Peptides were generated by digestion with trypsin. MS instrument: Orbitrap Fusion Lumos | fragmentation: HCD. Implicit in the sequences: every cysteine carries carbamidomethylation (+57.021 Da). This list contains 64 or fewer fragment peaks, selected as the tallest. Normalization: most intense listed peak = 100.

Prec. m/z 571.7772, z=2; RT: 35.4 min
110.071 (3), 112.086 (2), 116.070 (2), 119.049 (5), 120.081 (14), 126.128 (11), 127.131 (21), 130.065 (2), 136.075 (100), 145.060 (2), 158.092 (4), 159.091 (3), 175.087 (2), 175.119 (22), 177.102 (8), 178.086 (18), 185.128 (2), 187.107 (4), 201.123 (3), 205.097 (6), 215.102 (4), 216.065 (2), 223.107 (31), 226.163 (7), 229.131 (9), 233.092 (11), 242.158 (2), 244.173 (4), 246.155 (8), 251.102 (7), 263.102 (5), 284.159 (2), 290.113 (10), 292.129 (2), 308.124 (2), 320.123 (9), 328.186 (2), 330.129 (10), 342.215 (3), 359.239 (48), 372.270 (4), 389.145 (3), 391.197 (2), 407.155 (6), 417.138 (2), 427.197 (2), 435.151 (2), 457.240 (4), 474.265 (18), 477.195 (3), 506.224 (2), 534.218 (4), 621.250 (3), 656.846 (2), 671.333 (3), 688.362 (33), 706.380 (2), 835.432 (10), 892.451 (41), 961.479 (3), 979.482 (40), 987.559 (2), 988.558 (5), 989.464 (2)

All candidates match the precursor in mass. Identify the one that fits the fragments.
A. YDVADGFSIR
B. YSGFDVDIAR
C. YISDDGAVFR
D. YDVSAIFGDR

YSGFDVDIAR (B).

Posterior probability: 99%
Fragment ions: 112.086: imm. R-NH3, 120.081: imm. F, 136.075: imm. Y, 145.060: int SG, 158.092: y1-NH3, 175.119: y1, 177.102: int GF-CO, 185.128: int IA, 187.107: int DV-CO, 205.097: int GF, 215.102: int DV, 223.107: a2, 229.131: y2-NH3, 233.092: b2-H2O, 246.155: y2, 251.102: b2, 263.102: int FD, 290.113: b3-H2O, 292.129: int SGF, 308.124: b3, 320.123: int GFD, 328.186: int VDI, 330.129: int DVD, 342.215: y3-NH3, 359.239: y3, 407.155: int SGFD, 457.240: y4-NH3, 474.265: y4, 477.195: int FDVD, 671.333: y6-NH3, 688.362: y6, 835.432: y7, 892.451: y8, 961.479: y9-H2O, 979.482: y9